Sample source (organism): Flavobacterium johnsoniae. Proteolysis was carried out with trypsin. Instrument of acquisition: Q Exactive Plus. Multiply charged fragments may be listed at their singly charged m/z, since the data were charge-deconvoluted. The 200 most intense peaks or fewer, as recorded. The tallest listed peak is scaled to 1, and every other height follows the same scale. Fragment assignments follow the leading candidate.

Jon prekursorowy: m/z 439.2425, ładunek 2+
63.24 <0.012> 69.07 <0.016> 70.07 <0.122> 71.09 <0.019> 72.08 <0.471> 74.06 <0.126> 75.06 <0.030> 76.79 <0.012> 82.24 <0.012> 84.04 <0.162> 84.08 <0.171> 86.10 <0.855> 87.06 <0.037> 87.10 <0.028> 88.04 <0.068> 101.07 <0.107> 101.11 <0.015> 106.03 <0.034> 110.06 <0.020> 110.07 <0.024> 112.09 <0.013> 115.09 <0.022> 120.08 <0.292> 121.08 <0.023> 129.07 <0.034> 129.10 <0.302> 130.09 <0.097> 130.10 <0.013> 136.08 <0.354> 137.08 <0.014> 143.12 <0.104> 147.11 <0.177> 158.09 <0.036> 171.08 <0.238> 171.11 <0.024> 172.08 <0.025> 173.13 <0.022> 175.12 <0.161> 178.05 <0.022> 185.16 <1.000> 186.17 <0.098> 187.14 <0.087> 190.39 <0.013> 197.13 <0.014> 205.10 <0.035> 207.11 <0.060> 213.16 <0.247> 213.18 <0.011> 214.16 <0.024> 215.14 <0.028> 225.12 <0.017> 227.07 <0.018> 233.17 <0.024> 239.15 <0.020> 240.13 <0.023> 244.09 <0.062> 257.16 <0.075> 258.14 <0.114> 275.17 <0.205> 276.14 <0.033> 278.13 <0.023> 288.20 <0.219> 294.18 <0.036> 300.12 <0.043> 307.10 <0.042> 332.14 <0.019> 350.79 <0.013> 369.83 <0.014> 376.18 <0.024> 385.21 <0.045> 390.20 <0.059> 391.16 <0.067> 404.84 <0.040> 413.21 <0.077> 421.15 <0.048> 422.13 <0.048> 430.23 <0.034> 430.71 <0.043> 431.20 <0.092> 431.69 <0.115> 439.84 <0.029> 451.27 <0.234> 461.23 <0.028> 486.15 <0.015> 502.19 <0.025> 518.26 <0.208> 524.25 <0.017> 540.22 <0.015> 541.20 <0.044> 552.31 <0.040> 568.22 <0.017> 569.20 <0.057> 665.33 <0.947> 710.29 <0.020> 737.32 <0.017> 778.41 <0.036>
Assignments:
| m/z | ion |
|---|---|
| 185.16 | a2 |
| 665.33 | y6 |
| 86.10 | immonium L/I |
| 72.08 | immonium V |
| 129.10 | y1-H2O |
| 120.08 | immonium F |
| 213.16 | b2 |
| 518.26 | y5 |
| 275.17 | y2 |
| 147.11 | y1 |
| 84.08 | immonium K-NH3 |
| 84.04 | immonium Q-NH3 |
| 258.14 | y2-NH3 |
| 101.07 | immonium Q |
| 186.17 | a2 iso1 |
| 130.09 | y1-NH3 |
| 257.16 | y2-H2O |
| 88.04 | immonium D |
| 391.16 | int(FGAD) |
| 244.09 | int(DQ) |
| 390.20 | y3 |
| 778.41 | y7 |
| 205.10 | int(FG) |
| 129.07 | int(GA) |
| 87.10 | immonium L/I iso1 |
| 461.23 | y4 |
| 214.16 | b2 iso1 |
| 121.08 | immonium F iso1 |
| 101.11 | immonium K |
Suggested sequence: VIFGADQK
Confidence: almost certain, 99%
PTMs: none
Chemical formula: C40H64N10O12
Mass error: -0.1 ppm
Cleavages seen: 7 of 7
Order taken from the database: none